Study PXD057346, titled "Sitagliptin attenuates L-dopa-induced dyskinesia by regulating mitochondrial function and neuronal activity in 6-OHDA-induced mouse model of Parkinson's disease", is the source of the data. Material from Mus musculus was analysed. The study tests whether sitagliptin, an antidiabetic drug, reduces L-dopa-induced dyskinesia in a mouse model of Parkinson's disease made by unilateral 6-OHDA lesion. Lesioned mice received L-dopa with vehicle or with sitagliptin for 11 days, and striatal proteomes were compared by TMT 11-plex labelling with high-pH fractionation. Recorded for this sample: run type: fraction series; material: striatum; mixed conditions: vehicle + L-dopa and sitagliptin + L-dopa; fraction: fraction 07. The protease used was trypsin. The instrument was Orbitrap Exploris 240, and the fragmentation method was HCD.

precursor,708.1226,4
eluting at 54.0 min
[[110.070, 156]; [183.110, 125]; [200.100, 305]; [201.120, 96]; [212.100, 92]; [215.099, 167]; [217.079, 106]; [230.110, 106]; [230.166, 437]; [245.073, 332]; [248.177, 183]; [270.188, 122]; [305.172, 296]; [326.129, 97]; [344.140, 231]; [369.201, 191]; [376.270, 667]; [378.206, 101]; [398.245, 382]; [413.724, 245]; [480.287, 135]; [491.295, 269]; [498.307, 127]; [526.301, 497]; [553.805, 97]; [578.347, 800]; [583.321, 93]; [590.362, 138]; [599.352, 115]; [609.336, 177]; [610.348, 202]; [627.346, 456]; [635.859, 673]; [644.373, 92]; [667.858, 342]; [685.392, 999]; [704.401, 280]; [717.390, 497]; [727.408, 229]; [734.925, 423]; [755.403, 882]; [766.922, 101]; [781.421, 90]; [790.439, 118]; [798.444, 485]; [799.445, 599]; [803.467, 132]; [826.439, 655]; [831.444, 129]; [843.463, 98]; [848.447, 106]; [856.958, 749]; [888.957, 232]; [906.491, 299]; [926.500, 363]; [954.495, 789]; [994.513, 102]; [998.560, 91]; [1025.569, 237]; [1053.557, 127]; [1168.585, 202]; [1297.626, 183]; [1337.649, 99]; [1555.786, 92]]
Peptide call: RLQQTQAQVDEVVDIM(ox)RVNVDK(tmt)
Confidence: 0.99
Mods: oxidation on M16 and a TMT 6/10/11-plex tag on K22
Calculated monoisotopic mass: 2828.5017 Da
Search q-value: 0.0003
Protein match: Vesicle-associated membrane protein 2 (Vamp2, P63044)
Position in protein: 31-52
Neutral mass: 2828.461 Da
Order not fixed by the main ion series: R1-L2
Ions assigned: internal-QA at 200.100 | internal-QT-18 at 212.100 | internal-VD at 215.099 | internal-DE-28 at 217.079 | internal-QT at 230.110 | tag ion at 230.166 | internal-DE at 245.073 | b2 at 270.188 | b5-18^2+ at 305.172 | internal-VDE-18 at 326.129 | internal-VDE at 344.140 | b6-18^2+ at 369.201 | y1 at 376.270 | b6^2+ at 378.206 | b3 at 398.245 | b7^2+ at 413.724 | y6^2+ at 480.287 | y2 at 491.295 | a4 at 498.307 | b4 at 526.301 | y7^2+ at 553.805 | y8-64^2+ at 578.347 | y3 at 590.362 | a5 at 599.352 | b5-18 at 609.336 | y8^2+ at 610.348 | b5 at 627.346 | y9-64^2+ at 635.859 | y9^2+ at 667.858 | y10-64^2+ at 685.392 | y4 at 704.401 | y10^2+ at 717.390 | a6 at 727.408 | y11-64^2+ at 734.925 | b6 at 755.403 | y11^2+ at 766.922 | a7 at 798.444 | y12-64^2+ at 799.445 | y5 at 803.467 | b7 at 826.439 | y12^2+ at 831.444 | y13-64^2+ at 856.958 | y13^2+ at 888.957 | a8 at 926.500 | b8 at 954.495 | a9 at 1025.569 | b9 at 1053.557 | b10 at 1168.585 | b11 at 1297.626